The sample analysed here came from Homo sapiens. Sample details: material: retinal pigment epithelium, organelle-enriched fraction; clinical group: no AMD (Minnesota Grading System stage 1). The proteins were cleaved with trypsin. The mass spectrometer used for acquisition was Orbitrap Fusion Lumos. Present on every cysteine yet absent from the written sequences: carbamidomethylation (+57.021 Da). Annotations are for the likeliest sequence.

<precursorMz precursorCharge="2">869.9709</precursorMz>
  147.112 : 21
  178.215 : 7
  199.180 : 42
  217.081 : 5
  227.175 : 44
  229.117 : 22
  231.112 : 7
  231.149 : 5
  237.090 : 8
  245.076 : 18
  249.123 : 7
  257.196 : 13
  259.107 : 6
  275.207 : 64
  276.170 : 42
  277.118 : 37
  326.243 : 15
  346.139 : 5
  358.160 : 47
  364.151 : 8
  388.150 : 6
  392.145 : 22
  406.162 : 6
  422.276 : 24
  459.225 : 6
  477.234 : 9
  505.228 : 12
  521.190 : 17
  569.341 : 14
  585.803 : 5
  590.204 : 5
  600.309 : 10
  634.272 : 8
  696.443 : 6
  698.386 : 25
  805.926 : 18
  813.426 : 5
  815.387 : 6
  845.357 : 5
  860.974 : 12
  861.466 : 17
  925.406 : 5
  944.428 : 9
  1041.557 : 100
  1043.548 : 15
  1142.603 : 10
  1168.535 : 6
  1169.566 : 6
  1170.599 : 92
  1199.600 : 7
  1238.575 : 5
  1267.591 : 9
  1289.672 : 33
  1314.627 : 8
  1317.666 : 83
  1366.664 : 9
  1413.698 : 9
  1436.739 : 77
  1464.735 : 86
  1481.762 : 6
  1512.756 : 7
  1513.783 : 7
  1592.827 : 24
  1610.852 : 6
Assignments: 1041.557 [b9]; 1170.599 [b10]; 1464.735 [b12]; 1317.666 [b11]; 1436.739 [a12]; 275.207 [y2]; 227.175 [b2]; 276.170 [internal-FK]; 199.180 [a2]; 277.118 [internal-EF]; 1289.672 [a11]; 698.386 [y5]; 1592.827 [b13]; 422.276 [y3]; 392.145 [internal-DEF]; 147.112 [y1]; 245.076 [internal-DE]; 861.466 [precursor-NH3²⁺]; 326.243 [b3]; 569.341 [y4]; 257.196 [y2-H2O]; 860.974 [precursor-H2O²⁺]; 1142.603 [a10]; 600.309 [y9²⁺]; 1413.698 [y11]; 1314.627 [y10]; 1199.600 [y9]; 1512.756 [y12]; 249.123 [internal-EF-CO]; 696.443 [b6]; 259.107 [internal-EF-H2O]; 217.081 [internal-TD]; 585.803 [b10²⁺]
Best hit: LLVVDRETDEFFKK
Confidence in the match: near certain
Formula: C80H127N19O24; Monoisotopic mass: 1737.9301 Da; Precursor error: -1.7 ppm; Share of listed intensity explained: 77%; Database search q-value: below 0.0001; From protein: Na(+)/H(+) exchange regulatory cofactor NHE-RF1 (NHERF1, O14745); Residues: 228-241; Species: Homo sapiens; Observed mass: 1737.927 Da